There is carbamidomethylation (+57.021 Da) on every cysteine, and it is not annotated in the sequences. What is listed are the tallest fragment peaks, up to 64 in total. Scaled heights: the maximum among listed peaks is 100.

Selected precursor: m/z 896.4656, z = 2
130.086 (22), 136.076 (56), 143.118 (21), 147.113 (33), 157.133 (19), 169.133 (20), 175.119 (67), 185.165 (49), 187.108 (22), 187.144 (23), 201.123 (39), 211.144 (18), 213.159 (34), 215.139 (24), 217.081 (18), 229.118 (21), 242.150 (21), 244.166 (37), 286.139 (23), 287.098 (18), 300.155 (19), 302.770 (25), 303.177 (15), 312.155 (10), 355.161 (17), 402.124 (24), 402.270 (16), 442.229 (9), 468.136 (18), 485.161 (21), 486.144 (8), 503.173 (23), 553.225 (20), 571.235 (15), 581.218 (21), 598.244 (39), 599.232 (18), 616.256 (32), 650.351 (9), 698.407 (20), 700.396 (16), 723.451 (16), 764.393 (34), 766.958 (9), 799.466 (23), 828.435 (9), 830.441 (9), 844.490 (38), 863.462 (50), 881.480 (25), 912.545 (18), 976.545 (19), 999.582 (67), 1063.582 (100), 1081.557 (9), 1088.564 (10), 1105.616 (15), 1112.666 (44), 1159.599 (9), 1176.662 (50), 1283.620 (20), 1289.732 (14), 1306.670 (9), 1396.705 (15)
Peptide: IVGDTFAEDPYGIGLPK (0.90)
PTMs: none
Chemical formula: C83H126N18O26
Share of listed intensity explained: 19%
Bond coverage: 7 of 16
Observed mass: 1790.917 Da
Marked peaks:
130.086 22 y(1)-NH3
136.076 56 imm(Y)
143.118 21 ?
147.113 33 y(1)
157.133 19 ?
169.133 20 ?
175.119 67 ?
185.165 49 a(2)
187.108 22 ?
187.144 23 ?
201.123 39 ?
211.144 18 ?
213.159 34 b(2)
215.139 24 ?
217.081 18 ?
229.118 21 ?
242.150 21 ?
244.166 37 y(2)
286.139 23 ?
287.098 18 ?
300.155 19 ?
302.770 25 ?
303.177 15 ?
312.155 10 ?
355.161 17 ?
402.124 24 ?
402.270 16 ?
442.229 9 ?
468.136 18 ?
485.161 21 ?
486.144 8 ?
503.173 23 ?
553.225 20 ?
571.235 15 ?
581.218 21 ?
598.244 39 ?
599.232 18 ?
616.256 32 ?
650.351 9 ?
698.407 20 ?
700.396 16 ?
723.451 16 ?
764.393 34 ?
766.958 9 ?
799.466 23 ?
828.435 9 ?
830.441 9 ?
844.490 38 y(8)
863.462 50 ?
881.480 25 ?
912.545 18 ?
976.545 19 ?
999.582 67 ?
1063.582 100 ?
1081.557 9 ?
1088.564 10 y(10)
1105.616 15 ?
1112.666 44 ?
1159.599 9 y(11)
1176.662 50 ?
1283.620 20 ?
1289.732 14 ?
1306.670 9 y(12)
1396.705 15 ?

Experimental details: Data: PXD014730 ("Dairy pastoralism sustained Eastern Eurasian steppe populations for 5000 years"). The digest was prepared with trypsin. Acquired on Q Exactive.